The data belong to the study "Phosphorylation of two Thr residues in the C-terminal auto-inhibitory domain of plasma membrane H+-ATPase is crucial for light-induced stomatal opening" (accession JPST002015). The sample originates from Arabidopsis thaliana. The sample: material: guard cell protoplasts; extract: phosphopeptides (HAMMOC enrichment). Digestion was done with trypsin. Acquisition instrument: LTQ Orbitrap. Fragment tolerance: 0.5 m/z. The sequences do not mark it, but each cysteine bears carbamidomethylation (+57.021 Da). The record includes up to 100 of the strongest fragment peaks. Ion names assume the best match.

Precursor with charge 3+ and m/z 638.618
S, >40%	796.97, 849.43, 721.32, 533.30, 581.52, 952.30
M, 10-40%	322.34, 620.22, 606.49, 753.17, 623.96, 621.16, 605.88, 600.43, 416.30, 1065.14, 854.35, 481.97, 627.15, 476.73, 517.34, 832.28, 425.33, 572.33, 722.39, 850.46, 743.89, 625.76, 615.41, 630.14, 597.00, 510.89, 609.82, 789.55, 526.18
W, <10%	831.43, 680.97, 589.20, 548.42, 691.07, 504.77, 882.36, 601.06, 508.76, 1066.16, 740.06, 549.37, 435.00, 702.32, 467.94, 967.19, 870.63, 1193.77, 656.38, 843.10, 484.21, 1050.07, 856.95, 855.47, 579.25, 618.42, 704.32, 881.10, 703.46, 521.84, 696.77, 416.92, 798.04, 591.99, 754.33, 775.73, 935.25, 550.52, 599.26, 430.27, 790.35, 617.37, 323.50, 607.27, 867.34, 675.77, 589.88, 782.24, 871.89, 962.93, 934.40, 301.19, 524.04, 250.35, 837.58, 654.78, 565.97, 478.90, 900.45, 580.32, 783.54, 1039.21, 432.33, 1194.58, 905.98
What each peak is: 322.34 (y(2)), 425.33 (y(7)²⁺), 476.73 (b(9)²⁺), 481.97 (y(8)²⁺), 484.21 (b(10)-H3PO4²⁺), 510.89 (b(5)), 517.34 (y(9)²⁺), 526.18 (b(6)-H3PO4), 533.30 (b(10)²⁺), 548.42 (b(11)-H3PO4²⁺), 572.33 (y(10)-H2O²⁺), 581.52 (y(10)²⁺), 589.20 (y(5)-NH3), 702.32 (y(12)²⁺), 721.32 (y(6)), 722.39 (y(6) M+1), 753.17 (b(7)), 754.33 (b(7) M+1), 796.97 (b(15)²⁺), 831.43 (y(7)-H2O), 832.28 (y(7)-NH3), 849.43 (y(7)), 850.46 (y(7) M+1), 854.35 (b(9)-H3PO4), 855.47 (b(9)-H3PO4 M+1), 871.89 (y(15)²⁺), 952.30 (b(9))
Best match: GNS[+79.9663]GDLEQALQDGNIFR (prob. 99%)
Formula: C76H121N24O32P
Monoisotopic mass: 1912.8316 Da
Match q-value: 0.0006
Measured neutral mass: 1912.832 Da